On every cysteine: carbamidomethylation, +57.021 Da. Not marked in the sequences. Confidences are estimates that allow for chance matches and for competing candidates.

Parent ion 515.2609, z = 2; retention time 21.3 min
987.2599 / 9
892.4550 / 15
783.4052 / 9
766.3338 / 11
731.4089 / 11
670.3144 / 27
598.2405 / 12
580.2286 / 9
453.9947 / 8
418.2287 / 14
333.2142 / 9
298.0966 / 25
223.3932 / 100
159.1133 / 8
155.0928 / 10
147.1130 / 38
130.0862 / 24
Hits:
1) HCVNSVSVK (near certain)
Modified residues: only the fixed ones; Calculated monoisotopic mass: 1028.5073 Da; Share of listed intensity explained: 42%; Bond coverage: 5 of 8; From protein: Peptide-methionine (R)-S-oxide reductase (KK1_005387, A0A151U0E9); Protein's organism: Cajanus cajan; Measured neutral mass: 1028.507 Da; Residues the ladder does not order: V3-S5, S7-V8
Peak identities: 130.09 [y1-NH3], 147.11 [y1], 298.10 [b2], 333.21 [y3], 580.23 [b5-H2O], 598.24 [b5], 766.33 [b7-H2O], 892.46 [y8]

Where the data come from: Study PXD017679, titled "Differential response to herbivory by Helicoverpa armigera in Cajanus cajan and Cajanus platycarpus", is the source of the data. Material from Cajanus cajan was analysed. Sample conditions: material: leaf. The protein sample was treated with trypsin for digestion. Which instrument? Q Exactive HF.